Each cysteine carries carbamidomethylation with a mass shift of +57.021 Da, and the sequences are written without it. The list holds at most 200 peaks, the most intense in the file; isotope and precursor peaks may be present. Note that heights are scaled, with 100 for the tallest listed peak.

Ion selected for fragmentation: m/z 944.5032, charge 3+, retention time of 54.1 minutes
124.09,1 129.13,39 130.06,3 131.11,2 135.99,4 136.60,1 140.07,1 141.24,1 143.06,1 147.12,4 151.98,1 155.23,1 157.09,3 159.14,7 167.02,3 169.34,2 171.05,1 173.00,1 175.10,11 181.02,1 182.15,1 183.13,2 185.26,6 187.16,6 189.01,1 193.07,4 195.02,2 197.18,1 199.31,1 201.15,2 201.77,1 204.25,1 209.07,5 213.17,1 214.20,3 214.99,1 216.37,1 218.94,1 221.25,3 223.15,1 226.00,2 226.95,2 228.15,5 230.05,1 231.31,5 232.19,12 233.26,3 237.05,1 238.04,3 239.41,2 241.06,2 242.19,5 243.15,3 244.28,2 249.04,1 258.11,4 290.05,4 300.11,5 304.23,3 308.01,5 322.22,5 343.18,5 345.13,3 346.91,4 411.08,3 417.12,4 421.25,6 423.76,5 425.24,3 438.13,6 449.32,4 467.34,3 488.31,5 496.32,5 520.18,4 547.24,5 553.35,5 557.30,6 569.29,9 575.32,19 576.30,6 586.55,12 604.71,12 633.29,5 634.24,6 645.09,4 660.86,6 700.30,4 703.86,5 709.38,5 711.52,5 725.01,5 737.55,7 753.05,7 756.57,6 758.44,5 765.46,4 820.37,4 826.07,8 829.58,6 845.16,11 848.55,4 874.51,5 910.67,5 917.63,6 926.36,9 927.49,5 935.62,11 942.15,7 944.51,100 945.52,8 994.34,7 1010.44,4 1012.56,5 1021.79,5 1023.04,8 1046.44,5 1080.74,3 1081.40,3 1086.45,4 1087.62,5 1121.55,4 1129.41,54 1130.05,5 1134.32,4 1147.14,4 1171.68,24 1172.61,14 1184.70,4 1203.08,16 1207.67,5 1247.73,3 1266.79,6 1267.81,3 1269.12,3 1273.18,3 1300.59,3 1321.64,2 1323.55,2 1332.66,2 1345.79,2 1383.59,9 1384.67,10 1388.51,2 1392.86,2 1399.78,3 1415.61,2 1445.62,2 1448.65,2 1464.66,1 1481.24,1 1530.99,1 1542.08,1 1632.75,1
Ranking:
#1 DAIKFPDVIHALKPDPVTHHQEPAR [very high]
Modified residues: none
Chemical formula: C128H199N37O36
Theoretical neutral mass: 2830.4878 Da
Precursor error: -0.0 ppm
Intensity explained: 32%
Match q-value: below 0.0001
Neutral mass: 2830.488 Da
Stretches of unproven order: D1-A2, V8-H10, P14-D15, P16-V17, H20-E22, P23-A24
Ion assignments: 157.09 is y1-H2O; 159.14 is a2; 175.10 is y1; 187.16 is b2; 228.15 is y2-H2O; 300.11 is b3; 343.18 is y3; 488.31 is y8^2; 557.30 is b5-H2O; 575.32 is b5; 576.30 is b5 13C; 660.86 is b12^2; 725.01 is b13^2; 737.55 is y6; 756.57 is y13^2; 845.16 is y22^3; 848.55 is y15^2; 874.51 is y7; 1023.04 is y18^2; 1080.74 is y19^2; 1129.41 is y20^2; 1171.68 is y10; 1172.61 is y10 13C; 1203.08 is y21^2; 1207.67 is b11; 1266.79 is y22^2; 1383.59 is y12; 1384.67 is y12 13C

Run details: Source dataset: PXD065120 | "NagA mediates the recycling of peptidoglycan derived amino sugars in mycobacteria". The sample derives from Mycolicibacterium smegmatis. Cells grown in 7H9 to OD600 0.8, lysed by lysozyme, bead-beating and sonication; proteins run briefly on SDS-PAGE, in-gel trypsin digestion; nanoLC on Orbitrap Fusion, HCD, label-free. Sample details: material: whole cells; medium: Middlebrook 7H9; time: mid-exponential phase (OD600 0.8); genotype: nagA deletion mutant. Proteins were proteolysed with trypsin. The mass spectrometer was Orbitrap Fusion. MS2 resolution: low (0.5 m/z tolerance).